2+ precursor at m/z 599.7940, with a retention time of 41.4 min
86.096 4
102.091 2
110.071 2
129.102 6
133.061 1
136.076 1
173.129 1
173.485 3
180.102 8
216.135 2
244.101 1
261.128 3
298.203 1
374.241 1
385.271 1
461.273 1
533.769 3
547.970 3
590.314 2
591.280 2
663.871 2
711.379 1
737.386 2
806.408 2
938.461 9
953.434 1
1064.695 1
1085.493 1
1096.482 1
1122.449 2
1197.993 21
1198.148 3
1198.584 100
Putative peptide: IM(+15.99)SNFESKLN (confidence 0.99)
Mass error: +2.9 ppm; Source protein: Rho GTPase-activating protein 35 (ARHGAP35, Q9NRY4); Protein positions: 1025-1034; Observed mass: 1197.573 Da; Order not shown by the fragments: S3-N4
Ion assignments:
86.096 4 imm. L/I
102.091 2 none
110.071 2 none
129.102 6 none
133.061 1 y1
136.076 1 none
173.129 1 none
173.485 3 none
180.102 8 none
216.135 2 none
244.101 1 none
261.128 3 b2
298.203 1 none
374.241 1 y3
385.271 1 none
461.273 1 y4
533.769 3 b9++
547.970 3 none
590.314 2 y5
591.280 2 parent-NH3++
663.871 2 none
711.379 1 none
737.386 2 y6
806.408 2 none
938.461 9 y8
953.434 1 b8
1064.695 1 none
1085.493 1 y9
1096.482 1 none
1122.449 2 none
1197.993 21 none
1198.148 3 none
1198.584 100 parent

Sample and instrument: The sample was sourced from Homo sapiens. Sample details: run type: fraction series; strain: SK-N-MC expressing HLA-A*02:01; material: cells; health: Ewing sarcoma; treatment: untreated; extract: HLA class I peptides (bb7.2 immunoprecipitation); fraction: 7. No protease digestion was performed before the peptides were measured. Data were collected on Orbitrap Fusion.